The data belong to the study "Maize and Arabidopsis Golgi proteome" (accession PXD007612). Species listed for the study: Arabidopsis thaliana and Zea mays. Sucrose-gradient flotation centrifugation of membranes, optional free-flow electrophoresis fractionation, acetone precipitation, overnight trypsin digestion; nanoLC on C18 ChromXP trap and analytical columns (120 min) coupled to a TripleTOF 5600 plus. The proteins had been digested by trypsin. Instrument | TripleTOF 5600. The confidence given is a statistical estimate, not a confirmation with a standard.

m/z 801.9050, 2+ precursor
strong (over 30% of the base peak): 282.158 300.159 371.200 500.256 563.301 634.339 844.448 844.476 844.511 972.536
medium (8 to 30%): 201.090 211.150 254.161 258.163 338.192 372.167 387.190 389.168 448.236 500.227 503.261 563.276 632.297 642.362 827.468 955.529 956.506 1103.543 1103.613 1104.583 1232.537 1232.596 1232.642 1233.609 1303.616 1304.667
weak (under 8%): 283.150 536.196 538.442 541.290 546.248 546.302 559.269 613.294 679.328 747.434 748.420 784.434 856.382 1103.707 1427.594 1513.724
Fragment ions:
338.192,y2 +YR
563.301,y5 +PAG
634.339,y6 +A
747.434,y7 +L
844.476,y8 +P
972.536,y9 +Q
1103.543,y10 +M
1232.596,y11 +E
1303.616,y12 +A
201.090,b2 +[+42.0106]-AS
300.159,b3 +V
371.200,b4 +A
500.227,b5 +E
856.382,b8 +MQP
448.236,y4-H2O
546.248,y5-NH3
827.468,y8-NH3
955.529,y9-NH3
282.158,b3-H2O
613.294,b6-H2O
211.150,int PL
387.190,int SVAE
Putative IDs:
- [+42.0106]-ASVAEMQPLAPAGYR: 99%
Molecular formula: C70H111N19O22S
Calculated mass: 1601.7872 Da
Precursor error: +5.2 ppm
Intensity explained: 55%
Backbone bonds with an ion: 10 of 14
Observed mass: 1601.795 Da
Order not fixed by the main ion series: A1-S2, P11-G13, Y14-R15